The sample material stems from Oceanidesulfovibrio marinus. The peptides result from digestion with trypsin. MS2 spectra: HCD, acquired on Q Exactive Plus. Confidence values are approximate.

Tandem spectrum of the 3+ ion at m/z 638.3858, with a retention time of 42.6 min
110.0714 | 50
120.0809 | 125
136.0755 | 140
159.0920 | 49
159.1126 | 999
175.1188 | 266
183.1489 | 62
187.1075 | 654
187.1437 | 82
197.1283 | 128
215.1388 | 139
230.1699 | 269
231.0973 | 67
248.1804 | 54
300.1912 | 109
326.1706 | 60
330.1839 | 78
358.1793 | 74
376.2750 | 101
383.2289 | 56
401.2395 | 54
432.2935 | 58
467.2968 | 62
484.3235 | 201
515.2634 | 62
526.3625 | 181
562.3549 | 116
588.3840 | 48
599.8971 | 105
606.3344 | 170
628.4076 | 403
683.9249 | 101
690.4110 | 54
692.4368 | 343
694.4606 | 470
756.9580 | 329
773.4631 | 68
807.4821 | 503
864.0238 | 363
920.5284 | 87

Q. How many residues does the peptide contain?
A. Residue count: 15.

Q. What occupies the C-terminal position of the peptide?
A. R, arginine.

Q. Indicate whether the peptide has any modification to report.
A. Yes, the peptide carries a TMT 6/10/11-plex tag on K9.

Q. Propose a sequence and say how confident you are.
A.
- SVLTEQGFK[TMT6plex]PIPVLR (confident, 99%)

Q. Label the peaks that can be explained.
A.
imm F	120.0809
a2+	159.1126
y1+	175.1188
b2+	187.1075
internal LT-CO	187.1437
internal PV	197.1283
internal LT	215.1388
tag ion	230.1699
internal TE	231.0973
b3+	300.1912
b4-H2O+	383.2289
b4+	401.2395
y4-NH3+	467.2968
y4+	484.3235
y7++	526.3625
internal GFK[TMT6plex]	562.3549
y8++	599.8971
y9++	628.4076
y10-NH3++	683.9249
internal QGFK[TMT6plex]	690.4110
y10++	692.4368
y6+	694.4606
y11++	756.9580
y12++	807.4821
y13++	864.0238

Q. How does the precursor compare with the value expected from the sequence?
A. Theory gives m/z 638.3856; the error is then +0.4 ppm.

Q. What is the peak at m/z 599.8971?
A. That's y8++ at m/z 599.8971, in other words the last 8 residues (FKPIPVLR), charge 2+.